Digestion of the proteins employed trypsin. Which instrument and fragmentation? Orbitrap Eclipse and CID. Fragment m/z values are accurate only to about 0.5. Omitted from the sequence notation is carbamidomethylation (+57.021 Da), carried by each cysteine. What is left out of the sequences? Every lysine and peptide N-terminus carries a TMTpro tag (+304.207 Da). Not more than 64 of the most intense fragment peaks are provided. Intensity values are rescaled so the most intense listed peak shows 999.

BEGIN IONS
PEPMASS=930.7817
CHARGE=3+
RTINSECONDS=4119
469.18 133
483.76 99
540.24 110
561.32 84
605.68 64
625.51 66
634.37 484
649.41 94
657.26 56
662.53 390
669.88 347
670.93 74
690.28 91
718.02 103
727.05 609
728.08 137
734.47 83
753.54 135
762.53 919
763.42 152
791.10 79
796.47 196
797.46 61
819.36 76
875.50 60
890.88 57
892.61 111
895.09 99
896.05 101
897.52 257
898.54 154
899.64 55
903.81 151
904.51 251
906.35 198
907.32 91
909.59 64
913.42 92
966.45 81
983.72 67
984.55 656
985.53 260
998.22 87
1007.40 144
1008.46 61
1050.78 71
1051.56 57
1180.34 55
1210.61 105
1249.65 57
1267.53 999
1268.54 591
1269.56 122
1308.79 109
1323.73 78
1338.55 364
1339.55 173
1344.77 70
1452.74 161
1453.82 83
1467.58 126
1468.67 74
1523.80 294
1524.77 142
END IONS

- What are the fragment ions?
    561.32 y(4)
  690.28 y(5) +E
  819.36 y(6) +E
  906.35 y(7) +S
  1007.40 y(8) +T
  1267.53 y(10) +PY
  634.37 y(10)²⁺
  1338.55 y(11) +A
  669.88 y(11)²⁺
  1467.58 y(12) +E
  734.47 y(12)²⁺
  791.10 y(13)²⁺ +I
  903.81 y(15)²⁺ +PE
  998.22 y(17)²⁺ +TS
  649.41 b(4)
  796.47 b(5) +F
  897.52 b(6) +T
  984.55 b(7) +S
  1210.61 b(9) +PE
  1323.73 b(10) +I
  662.53 b(10)²⁺
  1452.74 b(11) +E
  727.05 b(11)²⁺
  1523.80 b(12) +A
  762.53 b(12)²⁺
  892.61 b(14)²⁺ +PY
  1180.34 b(19)²⁺
  1308.79 b(21)²⁺ +QE
  1249.65 y(10)-H2O
  895.09 y(15)-H2O²⁺
  966.45 b(7)-H2O
  718.02 b(11)-H2O²⁺
  753.54 b(12)-H2O²⁺
  797.46 b(5) isotope
  898.54 b(6) isotope
  907.32 y(7) isotope
  985.53 b(7) isotope
  1008.46 y(8) isotope
  1268.54 y(10) isotope
  1339.55 y(11) isotope
  1453.82 b(11) isotope
  1468.67 y(12) isotope
  1524.77 b(12) isotope

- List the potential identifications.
  SSGLFTSPEIEAPYTSEEEQER
Conf.: 99%

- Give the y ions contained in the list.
  y4, y5, y6, y7, y8, y10, y11, y12, y13, y15 and y17.